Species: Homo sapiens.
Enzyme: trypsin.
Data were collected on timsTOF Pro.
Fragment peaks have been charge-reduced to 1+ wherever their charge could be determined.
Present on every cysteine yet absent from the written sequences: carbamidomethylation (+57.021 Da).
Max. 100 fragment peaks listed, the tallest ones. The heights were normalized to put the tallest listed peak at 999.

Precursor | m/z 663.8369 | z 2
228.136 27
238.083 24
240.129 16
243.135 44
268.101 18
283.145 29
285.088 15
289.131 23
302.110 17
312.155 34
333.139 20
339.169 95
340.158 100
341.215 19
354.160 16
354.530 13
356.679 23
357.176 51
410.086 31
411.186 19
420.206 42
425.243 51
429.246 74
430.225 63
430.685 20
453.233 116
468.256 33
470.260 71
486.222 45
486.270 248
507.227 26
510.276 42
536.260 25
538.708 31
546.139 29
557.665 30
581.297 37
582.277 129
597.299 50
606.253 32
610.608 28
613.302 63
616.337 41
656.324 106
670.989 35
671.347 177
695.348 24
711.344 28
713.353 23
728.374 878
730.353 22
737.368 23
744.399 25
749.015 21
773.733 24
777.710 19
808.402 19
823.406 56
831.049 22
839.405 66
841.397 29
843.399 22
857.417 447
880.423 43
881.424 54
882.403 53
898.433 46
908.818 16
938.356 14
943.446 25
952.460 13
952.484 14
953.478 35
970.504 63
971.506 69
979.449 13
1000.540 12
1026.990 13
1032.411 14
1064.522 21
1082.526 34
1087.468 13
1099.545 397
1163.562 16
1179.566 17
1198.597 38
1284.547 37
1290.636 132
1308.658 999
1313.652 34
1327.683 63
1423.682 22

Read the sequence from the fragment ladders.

Precursor m/z = 663.8369, charge = 2+, neutral mass = 1325.659 Da.

Start at 19.018 (water plus a proton) and follow the y series from the C-terminus:
y? 429.246: +410.228 = residues not identified by this step
y? 486.270: +57.024 = G
y? 671.347: +185.077 = a gap consistent with A + N, or G + Q
y? 728.374: +57.027 = G
y? 857.417: +129.043 = E
y? 970.504: +113.087 = L/I
y? 1099.545: +129.041 = E
y? 1198.597: +99.052 = V
The whole peptide (MH+) lies 128.07 above the last y ion, matching Q

From the N-terminus, the b series, with one proton (1.007) as its origin:
b2 228.136: +227.129 = a gap consistent with A + R, or L/I + N, or Q + V
b3 357.176: +129.040 = E
b4 470.260: +113.084 = L/I
b? 656.324: +186.064 = a gap consistent with W, or A + D, or E + G
b? 713.353: +57.029 = G
b? 841.397: +128.044 = Q
b? 898.433: +57.036 = G
Last b -> MH+ - H2O (whole peptide): 410.22 = residues not identified by this step

Partial sequence: QVELEGGQG{410.228}. I and L are not distinguished.

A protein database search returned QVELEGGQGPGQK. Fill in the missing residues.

The gap of 410.228 is PGQK, calculated 410.228.
Calculated mass 1325.658 Da; observed 1325.659 Da.

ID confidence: confident, 99%
Assignments:
* 429.246 = y4
* 486.270 = y5
* 671.347 = y7
* 728.374 = y8
* 857.417 = y9
* 970.504 = y10
* 1099.545 = y11
* 1198.597 = y12
* 228.136 = b2
* 357.176 = b3
* 470.260 = b4
* 656.324 = b6
* 713.353 = b7
* 841.397 = b8
* 898.433 = b9
* 597.299 = y6-NH3
* 711.344 = y8-NH3
* 839.405 = y9-H2O
* 420.206 = y9-H2O^2
* 952.484 = y10-H2O
* 953.478 = y10-NH3
* 1082.526 = y11-NH3
* 339.169 = b3-H2O
* 340.158 = b3-NH3
* 453.233 = b4-NH3
* 581.297 = b5-H2O
* 582.277 = b5-NH3
* 695.348 = b7-H2O
* 823.406 = b8-H2O
* 880.423 = b9-H2O
* 1163.562 = b12-NH3
* 243.135 = EL internal
* 971.506 = y10+i